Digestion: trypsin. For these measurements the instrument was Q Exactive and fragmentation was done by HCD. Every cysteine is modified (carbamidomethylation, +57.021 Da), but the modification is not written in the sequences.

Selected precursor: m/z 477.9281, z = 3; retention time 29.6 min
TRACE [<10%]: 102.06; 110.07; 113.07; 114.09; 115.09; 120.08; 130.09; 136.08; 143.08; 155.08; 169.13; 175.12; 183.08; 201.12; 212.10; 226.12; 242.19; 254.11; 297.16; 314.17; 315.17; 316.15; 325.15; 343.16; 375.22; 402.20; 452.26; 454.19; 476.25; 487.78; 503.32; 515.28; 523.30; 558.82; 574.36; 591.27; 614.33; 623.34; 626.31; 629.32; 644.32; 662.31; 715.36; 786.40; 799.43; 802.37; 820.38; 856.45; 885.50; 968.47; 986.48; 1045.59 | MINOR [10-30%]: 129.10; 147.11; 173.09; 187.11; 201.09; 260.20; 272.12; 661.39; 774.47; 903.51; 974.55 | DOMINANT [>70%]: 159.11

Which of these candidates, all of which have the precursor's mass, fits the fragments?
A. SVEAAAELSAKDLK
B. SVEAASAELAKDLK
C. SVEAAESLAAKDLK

Candidate A.

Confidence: confident
What each peak is: y1 +K 147.11 | y2 +L 260.20 | y3 +D 375.22 | y4 +K 503.32 | y5 +A 574.36 | y6 +S 661.39 | y7 +L 774.47 | y8 +E 903.51 | y8(2+) 452.26 | y9 +A 974.55 | y9(2+) 487.78 | y10 +A 1045.59 | y10(2+) 523.30 | y11(2+) +A 558.82 | y12(2+) +E 623.34 | b2 +SV 187.11 | b3 +E 316.15 | y1-H2O 129.10 | y1-NH3 130.09 | y2-H2O 242.19 | y8-H2O 885.50 | y12-H2O(2+) 614.33 | a2 159.11 | AA-CO internal 115.09 | AA internal 143.08 | EA-CO internal 173.09 | EA-H2O internal 183.08 | EA internal 201.09 | LS internal 201.12 | EAA-H2O internal 254.11 | EAA internal 272.12 | AEL internal 314.17 | AKD internal 315.17 | EAAA internal 343.16 | SAKD internal 402.20 | imm. E 102.06